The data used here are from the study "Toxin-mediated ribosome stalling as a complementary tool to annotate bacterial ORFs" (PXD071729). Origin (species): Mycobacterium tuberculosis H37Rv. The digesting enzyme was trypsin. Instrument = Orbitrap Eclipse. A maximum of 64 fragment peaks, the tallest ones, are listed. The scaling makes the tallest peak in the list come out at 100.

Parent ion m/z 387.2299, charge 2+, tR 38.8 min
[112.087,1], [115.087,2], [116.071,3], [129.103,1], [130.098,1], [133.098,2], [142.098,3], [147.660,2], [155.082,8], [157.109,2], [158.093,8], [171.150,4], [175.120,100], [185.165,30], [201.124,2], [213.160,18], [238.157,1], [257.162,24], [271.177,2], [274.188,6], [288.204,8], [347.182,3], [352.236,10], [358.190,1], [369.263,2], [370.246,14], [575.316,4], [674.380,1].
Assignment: VVTADLR
Est. probability: 95%
Runners-up: none close
Modifications: none
Calculated mass: 772.4443 Da
Precursor mass error: +1.2 ppm
Matched intensity: 50%
Cleavages seen: 4 of 6
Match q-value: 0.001
From protein: Putative S-adenosyl-L-methionine-dependent methyltransferase Rv0726c (Rv0726c, P9WFI7)
Taxon: Mycobacterium tuberculosis
Neutral mass: 772.445 Da
Annotated peaks:
175.120: y1
158.093: y1-NH3
288.204: y2
575.316: y5
171.150: a2
271.177: y2-NH3
201.124: int VT
157.109: y1-H2O
674.380: y6
112.087: imm(R-NH3)